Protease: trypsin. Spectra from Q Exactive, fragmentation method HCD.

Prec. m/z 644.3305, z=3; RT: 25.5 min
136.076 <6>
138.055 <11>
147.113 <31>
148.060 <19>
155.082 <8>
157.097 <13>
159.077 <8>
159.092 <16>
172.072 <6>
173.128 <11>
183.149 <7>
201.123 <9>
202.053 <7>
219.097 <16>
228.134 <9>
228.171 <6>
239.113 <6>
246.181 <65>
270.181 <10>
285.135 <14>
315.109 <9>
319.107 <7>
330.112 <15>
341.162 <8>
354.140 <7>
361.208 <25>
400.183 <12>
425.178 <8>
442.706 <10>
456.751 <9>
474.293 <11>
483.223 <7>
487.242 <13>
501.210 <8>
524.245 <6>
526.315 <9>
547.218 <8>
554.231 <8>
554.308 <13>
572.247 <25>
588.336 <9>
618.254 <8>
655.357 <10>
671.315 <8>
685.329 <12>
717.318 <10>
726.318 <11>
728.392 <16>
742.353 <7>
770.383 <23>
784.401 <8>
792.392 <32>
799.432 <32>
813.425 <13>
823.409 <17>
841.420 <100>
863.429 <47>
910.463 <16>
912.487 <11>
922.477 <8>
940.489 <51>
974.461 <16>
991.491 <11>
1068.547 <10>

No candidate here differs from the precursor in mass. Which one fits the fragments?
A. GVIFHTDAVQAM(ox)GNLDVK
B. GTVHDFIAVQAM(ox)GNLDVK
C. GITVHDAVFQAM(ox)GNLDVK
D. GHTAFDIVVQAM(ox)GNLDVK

The answer is A.

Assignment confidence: 0.99
Marked peaks: 147.11 = y1 | 157.10 = b2 | 172.07 = int(GN) | 228.13 = int(VQ) | 228.17 = y2-H2O | 239.11 = int(HT) | 246.18 = y2 | 270.18 = b3 | 285.14 = int(FH) | 319.11 = int(M(ox)GN) | 354.14 = int(HTD) | 361.21 = y3 | 400.18 = int(GNLD) | 425.18 = int(HTDA) | 474.29 = y4 | 487.24 = y9-H2O 2+ | 501.21 = int(FHTD) | 526.32 = a5 | 554.31 = b5 | 588.34 = y5 | 655.36 = b6 | 728.39 = y7-CH4SO | 770.38 = b7 | 792.39 = y7 | 799.43 = y8-CH4SO | 813.43 = a8 | 823.41 = b8-H2O | 841.42 = b8 | 863.43 = y8 | 922.48 = b9-H2O | 940.49 = b9 | 974.46 = y9-NH3 | 991.49 = y9 | 1068.55 = b10